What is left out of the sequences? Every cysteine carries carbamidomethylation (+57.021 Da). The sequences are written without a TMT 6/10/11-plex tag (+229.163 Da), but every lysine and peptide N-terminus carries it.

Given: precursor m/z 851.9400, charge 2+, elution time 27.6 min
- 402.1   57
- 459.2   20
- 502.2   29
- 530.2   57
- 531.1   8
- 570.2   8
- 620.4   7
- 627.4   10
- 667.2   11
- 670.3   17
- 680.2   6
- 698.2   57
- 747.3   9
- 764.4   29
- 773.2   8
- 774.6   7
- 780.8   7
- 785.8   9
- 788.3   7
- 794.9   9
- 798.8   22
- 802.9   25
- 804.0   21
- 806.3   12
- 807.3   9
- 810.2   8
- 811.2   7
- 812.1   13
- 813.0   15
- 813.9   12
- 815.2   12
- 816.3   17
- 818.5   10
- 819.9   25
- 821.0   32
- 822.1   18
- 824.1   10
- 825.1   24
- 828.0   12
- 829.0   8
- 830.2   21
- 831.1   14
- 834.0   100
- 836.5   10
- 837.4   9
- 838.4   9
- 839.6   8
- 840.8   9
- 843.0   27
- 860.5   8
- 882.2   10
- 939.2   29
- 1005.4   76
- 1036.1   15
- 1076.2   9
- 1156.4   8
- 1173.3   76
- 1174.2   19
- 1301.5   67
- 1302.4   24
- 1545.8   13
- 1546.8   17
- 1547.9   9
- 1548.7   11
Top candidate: GDGAPAPSGPPPPGSGR
Reliability: 99%
Molecular formula: C70[13C]4H116N21[15N]O24
Calculated monoisotopic mass: 1701.8637 Da
Precursor mass error: +1.0 ppm
Explained intensity: 55%
Protein match: Receptor expression-enhancing protein 1 (REEP1, Q9H902)
Location: 161-177
Species: Homo sapiens
Observed mass: 1701.865 Da
Order not fixed by the main ion series: G1-D2, P7-S8, P12-R17
Fragment ions: 570.2 y6 | 667.2 y7 | 764.4 y8 | 821.0 y9 | 1005.4 y11 | 1076.2 y12 | 1173.3 y13 | 1301.5 y15 | 402.1 b2 | 459.2 b3 | 530.2 b4 | 627.4 b5 | 698.2 b6 | 882.2 b8 | 939.2 b9 | 1156.4 y13-17 | 680.2 b6-18 | 502.2 a4 | 670.3 a6 | 843.0 precursor-18^2 | 531.1 b4+i | 822.1 y9+i | 1174.2 y13+i | 1302.4 y15+i

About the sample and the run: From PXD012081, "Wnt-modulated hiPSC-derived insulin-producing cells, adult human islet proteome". In terms of species, the sample is from Homo sapiens. Sample details: run type: fraction series; material: hiPSC-derived pancreatic endocrine cells and adult pancreatic islets (mixed in TMT pool); extract: basic pH reversed-phase peptide fraction. Proteolytic enzyme: trypsin. Acquisition details: instrument Orbitrap Fusion, fragmentation CID. Fragment tolerance: 0.5 m/z.